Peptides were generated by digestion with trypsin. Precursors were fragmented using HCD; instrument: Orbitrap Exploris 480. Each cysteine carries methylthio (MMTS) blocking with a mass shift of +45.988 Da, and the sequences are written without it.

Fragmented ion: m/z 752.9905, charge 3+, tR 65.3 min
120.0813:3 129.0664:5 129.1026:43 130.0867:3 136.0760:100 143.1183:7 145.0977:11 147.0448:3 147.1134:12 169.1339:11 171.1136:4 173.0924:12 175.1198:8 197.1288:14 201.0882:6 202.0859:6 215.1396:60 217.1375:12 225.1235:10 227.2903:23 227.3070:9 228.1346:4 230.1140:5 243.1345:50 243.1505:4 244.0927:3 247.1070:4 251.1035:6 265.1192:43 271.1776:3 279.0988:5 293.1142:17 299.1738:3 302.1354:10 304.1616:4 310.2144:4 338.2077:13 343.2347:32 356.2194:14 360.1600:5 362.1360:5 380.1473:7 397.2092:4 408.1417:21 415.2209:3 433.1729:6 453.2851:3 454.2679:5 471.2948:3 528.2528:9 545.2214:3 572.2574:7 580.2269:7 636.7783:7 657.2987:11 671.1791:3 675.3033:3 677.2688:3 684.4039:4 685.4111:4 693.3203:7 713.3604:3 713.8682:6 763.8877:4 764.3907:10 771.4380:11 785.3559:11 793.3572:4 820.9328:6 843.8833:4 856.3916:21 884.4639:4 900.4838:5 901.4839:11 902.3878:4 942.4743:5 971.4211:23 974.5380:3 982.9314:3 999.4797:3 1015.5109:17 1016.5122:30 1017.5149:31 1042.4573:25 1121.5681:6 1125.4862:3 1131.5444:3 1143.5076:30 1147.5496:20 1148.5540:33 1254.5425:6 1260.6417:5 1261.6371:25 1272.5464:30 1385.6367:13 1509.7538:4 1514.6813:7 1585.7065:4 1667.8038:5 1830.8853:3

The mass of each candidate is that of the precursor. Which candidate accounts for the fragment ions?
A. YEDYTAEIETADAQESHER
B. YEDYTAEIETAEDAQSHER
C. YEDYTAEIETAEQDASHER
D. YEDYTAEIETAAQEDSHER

A: YEDYTAEIETADAQESHER. Matched b and y ions: 21 for A, 18 for B, 18 for C and 18 for D.

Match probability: 0.99
Assignments: 136.08 immonium Y | 175.12 y1+ | 265.12 a2+ | 293.11 b2+ | 302.14 internal TAE | 304.16 y2+ | 380.15 a3+ | 408.14 b3+ | 415.22 internal TAEI | 528.25 y4+ | 572.26 y10++ | 636.78 y11++ | 657.30 y5+ | 693.32 y12++ | 785.36 y6+ | 793.36 y14++ | 843.88 y15++ | 856.39 y7+ | 971.42 y8+ | 982.93 y17++ | 1042.46 y9+ | 1125.49 y10-H2O+ | 1143.51 y10+ | 1254.54 y11-H2O+ | 1272.55 y11+ | 1385.64 y12+ | 1514.68 y13+ | 1585.71 y14+